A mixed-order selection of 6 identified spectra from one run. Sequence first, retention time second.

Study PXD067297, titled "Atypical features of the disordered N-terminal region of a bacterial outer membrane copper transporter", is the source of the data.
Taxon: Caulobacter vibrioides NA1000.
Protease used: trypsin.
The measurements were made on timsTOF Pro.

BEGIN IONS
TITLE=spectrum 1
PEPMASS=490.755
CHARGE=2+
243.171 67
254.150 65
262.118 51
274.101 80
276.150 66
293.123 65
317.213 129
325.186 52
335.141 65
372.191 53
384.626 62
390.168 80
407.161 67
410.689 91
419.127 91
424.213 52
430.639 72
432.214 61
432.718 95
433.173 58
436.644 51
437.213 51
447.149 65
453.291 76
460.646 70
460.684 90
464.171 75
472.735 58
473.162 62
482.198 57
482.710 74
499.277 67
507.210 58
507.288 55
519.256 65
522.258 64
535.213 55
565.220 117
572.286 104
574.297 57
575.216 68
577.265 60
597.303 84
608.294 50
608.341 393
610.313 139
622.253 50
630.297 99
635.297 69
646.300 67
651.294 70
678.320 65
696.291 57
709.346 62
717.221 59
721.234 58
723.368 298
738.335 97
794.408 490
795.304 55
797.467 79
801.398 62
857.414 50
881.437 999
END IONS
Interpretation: VSADYQGLK
How sure: 0.99
Other candidates: -
Annotated peaks:
* 243.171 = y2-NH3+
* 432.214 = y8-H2O++
* 608.341 = y5+
* 723.368 = y6+
* 794.408 = y7+
* 881.437 = y8+
Retention time: 19.0 min

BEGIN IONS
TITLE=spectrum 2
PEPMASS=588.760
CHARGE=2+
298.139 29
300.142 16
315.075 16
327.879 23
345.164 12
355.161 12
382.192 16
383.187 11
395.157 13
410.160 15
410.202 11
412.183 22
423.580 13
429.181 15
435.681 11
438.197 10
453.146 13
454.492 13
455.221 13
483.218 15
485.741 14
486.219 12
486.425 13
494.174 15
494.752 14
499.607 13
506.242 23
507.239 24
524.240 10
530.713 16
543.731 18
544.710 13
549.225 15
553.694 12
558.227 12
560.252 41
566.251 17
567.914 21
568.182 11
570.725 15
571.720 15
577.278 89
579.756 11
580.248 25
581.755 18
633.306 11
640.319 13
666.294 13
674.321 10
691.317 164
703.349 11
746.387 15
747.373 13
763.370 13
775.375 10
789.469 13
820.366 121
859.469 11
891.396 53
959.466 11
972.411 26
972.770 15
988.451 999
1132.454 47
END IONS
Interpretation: GMPAENAAMER
How sure: 0.99
Other candidates: -
Annotated peaks:
* 298.139 = internal PAE
* 412.183 = internal PAEN
* 429.181 = internal MPAE
* 483.218 = internal PAENA
* 486.219 = y9-NH3++
* 506.242 = y4+
* 560.252 = y10++
* 577.278 = y5+
* 579.756 = precursor-H2O++
* 580.248 = precursor-NH3++
* 691.317 = y6+
* 820.366 = y7+
* 891.396 = y8+
* 988.451 = y9+
Retention time: 18.6 min

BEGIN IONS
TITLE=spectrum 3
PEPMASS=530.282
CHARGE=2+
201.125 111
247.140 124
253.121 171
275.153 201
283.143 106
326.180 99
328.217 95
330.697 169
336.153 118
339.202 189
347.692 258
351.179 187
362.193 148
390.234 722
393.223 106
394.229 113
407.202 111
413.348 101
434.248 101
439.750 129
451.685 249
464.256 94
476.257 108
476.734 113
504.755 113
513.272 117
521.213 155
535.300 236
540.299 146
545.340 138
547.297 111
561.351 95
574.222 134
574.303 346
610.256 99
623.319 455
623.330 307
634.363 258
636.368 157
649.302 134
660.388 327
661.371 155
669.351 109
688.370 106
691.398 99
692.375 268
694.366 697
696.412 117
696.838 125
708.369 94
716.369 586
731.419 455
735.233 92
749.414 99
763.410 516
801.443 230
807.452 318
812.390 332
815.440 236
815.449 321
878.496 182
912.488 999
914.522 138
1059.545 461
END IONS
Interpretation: FPVAAHALAY
How sure: 0.99
Other candidates: -
Annotated peaks:
* 253.121 = y2+
* 326.180 = b3-H2O+
* 339.202 = internal PVAA
* 347.692 = b7++
* 351.179 = internal AAHA
* 393.223 = internal AHAL
* 439.750 = b9++
* 547.297 = internal PVAAHA
* 574.303 = y5+
* 623.330 = b6+
* 694.366 = b7+
* 716.369 = y7+
* 807.452 = b8+
* 815.440 = y8+
* 878.496 = b9+
* 912.488 = y9+
Retention time: 35.6 min

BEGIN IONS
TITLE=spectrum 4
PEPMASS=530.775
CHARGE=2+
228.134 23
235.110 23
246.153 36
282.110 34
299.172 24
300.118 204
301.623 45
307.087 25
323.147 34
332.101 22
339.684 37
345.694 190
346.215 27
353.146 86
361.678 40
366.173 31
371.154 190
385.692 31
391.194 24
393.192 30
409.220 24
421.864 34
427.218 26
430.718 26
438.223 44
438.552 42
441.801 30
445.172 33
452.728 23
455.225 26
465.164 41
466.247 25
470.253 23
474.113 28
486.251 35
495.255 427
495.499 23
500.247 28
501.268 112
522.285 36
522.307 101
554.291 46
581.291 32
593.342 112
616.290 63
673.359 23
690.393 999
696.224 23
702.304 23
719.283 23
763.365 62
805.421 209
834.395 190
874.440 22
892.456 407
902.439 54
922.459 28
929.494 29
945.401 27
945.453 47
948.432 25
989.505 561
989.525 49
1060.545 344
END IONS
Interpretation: APSDPALYAR
How sure: 0.99
Other candidates: -
Annotated peaks:
* 228.134 = a3+
* 235.110 = internal YA
* 246.153 = y2+
* 282.110 = internal PSD-H2O
* 300.118 = internal PSD
* 345.694 = y6++
* 353.146 = b4-H2O+
* 371.154 = b4+
* 409.220 = y3+
* 438.223 = y8-NH3++
* 486.251 = y9-H2O++
* 495.255 = y9++
* 522.307 = y4+
* 581.291 = internal PSDPAL
* 593.342 = y5+
* 673.359 = y6-NH3+
* 690.393 = y6+
* 805.421 = y7+
* 874.440 = y8-H2O+
* 892.456 = y8+
* 989.505 = y9+
* 1060.545 = precursor+
Retention time: 21.2 min

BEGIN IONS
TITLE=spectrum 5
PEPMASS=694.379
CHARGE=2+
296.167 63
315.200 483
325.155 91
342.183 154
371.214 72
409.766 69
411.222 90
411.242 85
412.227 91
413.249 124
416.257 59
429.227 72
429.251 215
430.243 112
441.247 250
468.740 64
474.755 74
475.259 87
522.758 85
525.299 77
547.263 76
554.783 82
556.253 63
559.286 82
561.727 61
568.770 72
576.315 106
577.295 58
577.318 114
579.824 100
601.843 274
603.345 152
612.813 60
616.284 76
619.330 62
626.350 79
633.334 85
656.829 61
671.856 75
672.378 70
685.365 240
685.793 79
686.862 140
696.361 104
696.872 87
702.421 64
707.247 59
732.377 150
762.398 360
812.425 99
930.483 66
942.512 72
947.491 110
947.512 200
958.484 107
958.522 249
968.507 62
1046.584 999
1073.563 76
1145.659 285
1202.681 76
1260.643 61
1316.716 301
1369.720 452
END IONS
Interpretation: ANGVVK(cam)WFNPAK
How sure: 0.90
Other candidates: -
Annotated peaks:
* 315.200 = y3+
* 325.155 = b4-NH3+
* 342.183 = b4+
* 412.227 = y4-NH3+
* 429.251 = y4+
* 441.247 = b5+
* 559.286 = y5-NH3+
* 576.315 = y5+
* 577.295 = b10-NH3++
* 601.843 = y10++
* 612.813 = b11-NH3++
* 626.350 = b6+
* 685.365 = precursor-H2O++
* 762.398 = y6+
* 812.425 = b7+
* 930.483 = y7-NH3+
* 947.512 = y7+
* 1046.584 = y8+
* 1073.563 = b9+
* 1145.659 = y9+
* 1202.681 = y10+
* 1316.716 = y11+
Retention time: 32.1 min

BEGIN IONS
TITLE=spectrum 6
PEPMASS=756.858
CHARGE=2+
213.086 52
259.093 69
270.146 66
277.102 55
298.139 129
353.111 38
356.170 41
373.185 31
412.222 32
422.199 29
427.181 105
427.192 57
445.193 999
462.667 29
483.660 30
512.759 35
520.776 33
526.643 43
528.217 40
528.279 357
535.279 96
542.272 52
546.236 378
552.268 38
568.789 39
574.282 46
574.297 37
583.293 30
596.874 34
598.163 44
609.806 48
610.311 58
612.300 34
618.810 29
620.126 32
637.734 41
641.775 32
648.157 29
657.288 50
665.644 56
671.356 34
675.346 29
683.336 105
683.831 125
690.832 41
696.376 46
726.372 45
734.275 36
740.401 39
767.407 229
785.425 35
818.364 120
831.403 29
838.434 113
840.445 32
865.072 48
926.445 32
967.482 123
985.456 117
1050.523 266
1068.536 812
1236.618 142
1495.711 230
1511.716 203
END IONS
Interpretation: KAGEAAPAAAETPAEE
How sure: 0.99
Other candidates: -
Annotated peaks:
* 259.093 = y2-H2O+
* 270.146 = internal TPA
* 277.102 = y2+
* 298.139 = internal PAE
* 427.181 = y4-H2O+
* 445.193 = y4+
* 528.279 = b6+
* 546.236 = y5+
* 574.297 = b13-H2O++
* 583.293 = b13++
* 609.806 = b14-H2O++
* 610.311 = b14-NH3++
* 618.810 = b14++
* 683.336 = b15++
* 696.376 = b8+
* 767.407 = b9+
* 838.434 = b10+
* 967.482 = b11+
* 985.456 = y10+
* 1050.523 = b12-H2O+
* 1068.536 = b12+
* 1236.618 = b14+
Retention time: 15.8 min